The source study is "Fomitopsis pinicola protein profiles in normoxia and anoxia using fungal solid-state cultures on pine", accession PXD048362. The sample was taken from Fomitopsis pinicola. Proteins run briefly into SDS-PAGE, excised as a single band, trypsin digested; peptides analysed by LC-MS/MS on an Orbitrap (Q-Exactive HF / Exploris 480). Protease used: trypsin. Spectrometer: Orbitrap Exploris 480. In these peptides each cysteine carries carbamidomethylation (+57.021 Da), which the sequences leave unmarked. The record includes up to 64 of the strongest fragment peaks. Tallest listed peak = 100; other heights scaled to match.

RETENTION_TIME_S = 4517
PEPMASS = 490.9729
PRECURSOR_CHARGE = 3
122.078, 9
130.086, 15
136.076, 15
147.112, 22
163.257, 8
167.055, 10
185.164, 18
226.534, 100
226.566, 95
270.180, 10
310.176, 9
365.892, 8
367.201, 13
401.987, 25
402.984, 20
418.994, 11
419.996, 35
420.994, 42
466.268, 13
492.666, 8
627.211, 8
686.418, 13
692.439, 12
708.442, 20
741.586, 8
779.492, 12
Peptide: VIRPLEALLVGYK
Confidence: 99%
Molecular formula: C70H119N17O17 | Calculated mass: 1469.8970 Da | Precursor error: -0.1 ppm | From protein: H/ACA ribonucleoprotein complex subunit CBF5 (FOMPIDRAFT_1046070, S8EGJ8) | Location: 270-282
Peaks accounted for:
130.086,y(1)-NH3
136.076,imm Y
147.112,y(1)
185.164,a(2)
270.180,internal-LVG
310.176,y(2)
367.201,y(3)
466.268,y(4)
686.418,y(12)++
692.439,y(6)
708.442,b(6)
779.492,b(7)